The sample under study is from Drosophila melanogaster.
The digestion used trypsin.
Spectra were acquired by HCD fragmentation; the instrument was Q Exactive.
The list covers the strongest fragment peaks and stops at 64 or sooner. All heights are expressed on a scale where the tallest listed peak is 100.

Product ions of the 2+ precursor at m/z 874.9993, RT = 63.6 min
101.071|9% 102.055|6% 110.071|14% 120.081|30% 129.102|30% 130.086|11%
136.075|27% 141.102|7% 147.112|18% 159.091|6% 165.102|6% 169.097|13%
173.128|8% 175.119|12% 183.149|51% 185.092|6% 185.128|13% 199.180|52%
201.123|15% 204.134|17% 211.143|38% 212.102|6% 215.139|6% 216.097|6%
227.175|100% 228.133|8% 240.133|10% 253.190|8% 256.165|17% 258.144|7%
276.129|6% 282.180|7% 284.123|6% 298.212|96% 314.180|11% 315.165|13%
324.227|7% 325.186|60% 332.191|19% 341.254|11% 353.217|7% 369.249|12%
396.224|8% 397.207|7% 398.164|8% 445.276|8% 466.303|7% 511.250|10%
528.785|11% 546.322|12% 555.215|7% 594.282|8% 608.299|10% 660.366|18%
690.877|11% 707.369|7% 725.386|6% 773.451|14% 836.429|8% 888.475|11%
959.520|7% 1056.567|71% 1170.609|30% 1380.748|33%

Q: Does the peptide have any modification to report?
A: No, none.

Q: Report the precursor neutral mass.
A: 1747.984 Da. Working: subtract the proton mass 1.00728 from the m/z, then multiply by 2.

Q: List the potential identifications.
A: ILAAPINPADINTIQGK (99%)

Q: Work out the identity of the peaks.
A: [(101.071, "immonium Q"), (129.102, "y1-H2O+"), (130.086, "y1-NH3+"), (141.102, "int(AP-CO)"), (147.112, "y1+"), (169.097, "int(AP)"), (183.149, "int(PI-CO)"), (185.128, "int(LA)"), (199.180, "a2+"), (204.134, "y2+"), (211.143, "int(PI)"), (212.102, "int(NP)"), (215.139, "int(TI)"), (216.097, "int(NT)"), (227.175, "b2+"), (228.133, "int(IN)"), (240.133, "int(AAP)"), (256.165, "int(LAA)"), (282.180, "int(API)"), (284.123, "int(PAD)"), (298.212, "b3+"), (314.180, "y3-H2O+"), (315.165, "y3-NH3+"), (325.186, "int(PIN)"), (332.191, "y3+"), (341.254, "a4+"), (353.217, "int(LAAP)"), (369.249, "b4+"), (396.224, "int(APIN)"), (397.207, "int(PADI)"), (398.164, "int(NPAD)"), (445.276, "y4+"), (466.303, "b5+"), (511.250, "int(PADIN)"), (528.785, "y10++"), (546.322, "y5+"), (608.299, "int(PINPAD)"), (660.366, "y6+"), (690.877, "y13++"), (773.451, "y7+"), (888.475, "y8+"), (959.520, "y9+"), (1056.567, "y10+"), (1170.609, "y11+"), (1380.748, "y13+")]

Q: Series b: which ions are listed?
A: b2, b3, b4 and b5.